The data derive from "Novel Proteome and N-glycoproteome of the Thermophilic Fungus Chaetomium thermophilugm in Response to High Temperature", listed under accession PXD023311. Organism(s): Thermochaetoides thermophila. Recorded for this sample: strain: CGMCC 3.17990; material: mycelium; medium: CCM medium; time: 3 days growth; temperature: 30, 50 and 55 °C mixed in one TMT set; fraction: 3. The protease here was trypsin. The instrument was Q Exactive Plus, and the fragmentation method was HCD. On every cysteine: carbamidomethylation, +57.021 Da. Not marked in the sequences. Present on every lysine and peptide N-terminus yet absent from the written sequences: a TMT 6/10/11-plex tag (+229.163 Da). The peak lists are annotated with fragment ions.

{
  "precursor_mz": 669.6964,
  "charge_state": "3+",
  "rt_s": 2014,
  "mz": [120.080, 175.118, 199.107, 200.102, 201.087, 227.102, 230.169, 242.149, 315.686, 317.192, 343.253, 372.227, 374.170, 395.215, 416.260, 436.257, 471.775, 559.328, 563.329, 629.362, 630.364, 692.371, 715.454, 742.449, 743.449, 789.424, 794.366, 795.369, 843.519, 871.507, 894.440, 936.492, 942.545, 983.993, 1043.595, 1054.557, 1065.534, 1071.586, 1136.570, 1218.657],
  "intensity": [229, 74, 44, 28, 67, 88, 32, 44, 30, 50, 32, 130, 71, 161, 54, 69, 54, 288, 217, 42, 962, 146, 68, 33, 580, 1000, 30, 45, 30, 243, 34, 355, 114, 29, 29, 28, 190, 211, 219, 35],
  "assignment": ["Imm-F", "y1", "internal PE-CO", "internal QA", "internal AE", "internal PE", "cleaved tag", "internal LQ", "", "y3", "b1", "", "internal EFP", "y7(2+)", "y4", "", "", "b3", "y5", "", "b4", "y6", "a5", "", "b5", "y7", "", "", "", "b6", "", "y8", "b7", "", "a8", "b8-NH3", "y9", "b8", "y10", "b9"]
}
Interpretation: LTDALQAEFPEFVAAR (confidence 99%)
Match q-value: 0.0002 | Protein match: COP9 signalosome complex subunit 4 (CTHT_0003680, G0RZP3) | Precursor neutral mass: 2006.067 Da | Order not fixed by the main ion series: T2-D3